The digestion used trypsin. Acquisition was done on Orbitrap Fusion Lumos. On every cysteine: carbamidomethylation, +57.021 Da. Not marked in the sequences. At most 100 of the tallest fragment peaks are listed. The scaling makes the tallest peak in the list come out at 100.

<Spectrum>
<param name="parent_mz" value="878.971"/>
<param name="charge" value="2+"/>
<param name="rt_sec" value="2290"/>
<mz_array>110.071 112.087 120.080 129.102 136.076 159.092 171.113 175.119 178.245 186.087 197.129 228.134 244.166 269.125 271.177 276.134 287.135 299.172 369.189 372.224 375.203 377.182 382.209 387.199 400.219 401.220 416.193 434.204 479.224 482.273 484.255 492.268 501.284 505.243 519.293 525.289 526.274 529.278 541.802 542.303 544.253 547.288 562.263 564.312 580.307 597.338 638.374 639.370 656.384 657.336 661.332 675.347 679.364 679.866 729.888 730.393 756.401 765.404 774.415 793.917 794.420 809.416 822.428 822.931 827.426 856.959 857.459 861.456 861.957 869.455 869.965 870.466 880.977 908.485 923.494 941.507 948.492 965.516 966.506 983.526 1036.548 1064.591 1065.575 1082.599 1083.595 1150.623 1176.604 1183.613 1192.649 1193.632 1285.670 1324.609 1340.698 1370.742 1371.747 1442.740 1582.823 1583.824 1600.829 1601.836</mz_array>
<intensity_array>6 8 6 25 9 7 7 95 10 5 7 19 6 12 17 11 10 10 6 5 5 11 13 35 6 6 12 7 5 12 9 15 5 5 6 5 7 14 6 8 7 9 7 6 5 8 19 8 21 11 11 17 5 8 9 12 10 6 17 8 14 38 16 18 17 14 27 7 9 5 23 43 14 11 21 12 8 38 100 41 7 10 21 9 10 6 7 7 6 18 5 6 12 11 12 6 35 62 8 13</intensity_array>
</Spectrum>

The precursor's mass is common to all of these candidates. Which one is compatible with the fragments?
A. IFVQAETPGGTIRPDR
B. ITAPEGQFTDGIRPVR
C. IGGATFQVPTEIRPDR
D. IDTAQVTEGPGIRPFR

Choice C (IGGATFQVPTEIRPDR). Matches (b and y ions) = 6 for A, 3 for B, 21 for C and 3 for D.

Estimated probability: 99%
Ions assigned: 112.087: imm. R-NH3, 120.080: imm. F, 171.113: b2, 175.119: y1, 186.087: int. GGA, 197.129: int. VP, 228.134: b3, 271.177: a4, 276.134: int. FQ, 287.135: int. GGAT, 299.172: b4, 369.189: y3-H2O, 372.224: a5, 375.203: int. FQV, 377.182: int. TFQ, 382.209: b5-H2O, 387.199: y3, 400.219: b5, 482.273: int. IRPD, 492.268: y8++, 519.293: a6, 525.289: y4-H2O, 526.274: y4-NH3, 529.278: b6-H2O, 541.802: y9++, 542.303: y9++ isotope, 547.288: b6, 597.338: int. PTEIR, 638.374: y5-H2O, 656.384: y5, 657.336: b7-H2O, 675.347: b7, 679.364: y11++, 679.866: y11++ isotope, 729.888: y12++, 730.393: y12++ isotope, 756.401: b8-H2O, 765.404: y13++, 774.415: b8, 793.917: y14++, 794.420: y14++ isotope, 822.428: y15++, 822.931: y15++ isotope, 869.455: y7-NH3, 869.965: parent-H2O++, 870.466: parent-H2O++ isotope, 965.516: y8-H2O, 966.506: y8-NH3, 983.526: y8, 1064.591: y9-H2O, 1065.575: y9-NH3, 1082.599: y9, 1083.595: y9 isotope, 1192.649: y10-H2O, 1193.632: y10-NH3, 1340.698: y11-NH3, 1370.742: b13, 1371.747: b13 isotope, 1582.823: b15, 1583.824: b15 isotope